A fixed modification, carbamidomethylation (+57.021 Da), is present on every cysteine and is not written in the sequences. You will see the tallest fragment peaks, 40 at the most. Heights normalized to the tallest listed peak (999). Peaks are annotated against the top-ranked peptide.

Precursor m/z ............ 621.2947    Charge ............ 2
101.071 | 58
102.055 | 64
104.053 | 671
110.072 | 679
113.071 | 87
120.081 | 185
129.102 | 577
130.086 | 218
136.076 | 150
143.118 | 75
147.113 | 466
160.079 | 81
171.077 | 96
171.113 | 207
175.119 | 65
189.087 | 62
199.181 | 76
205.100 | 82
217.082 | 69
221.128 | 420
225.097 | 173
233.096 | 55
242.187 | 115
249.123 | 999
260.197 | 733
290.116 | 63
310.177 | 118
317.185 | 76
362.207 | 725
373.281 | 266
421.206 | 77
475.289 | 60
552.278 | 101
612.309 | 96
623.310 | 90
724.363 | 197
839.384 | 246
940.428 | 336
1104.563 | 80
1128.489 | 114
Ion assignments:
147.113 y1+
310.177 y2+
552.278 y4+
623.310 y5+
724.363 y6+
839.384 y7+
940.428 y8+
1128.489 y10+
171.113 b2+
129.102 y1-H2O+
130.086 y1-NH3+
421.206 y3-NH3+
143.118 a2+
290.116 int. GMT
101.071 imm Q
104.053 imm M
136.076 imm Y
Peptide: LGMTDTANQYK (99%)
Modifications: none
Elemental formula: C52H84N14O19S

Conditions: The protease here was trypsin. Instrument for these spectra: Q Exactive. Note that fragments of known charge are reported as if singly charged.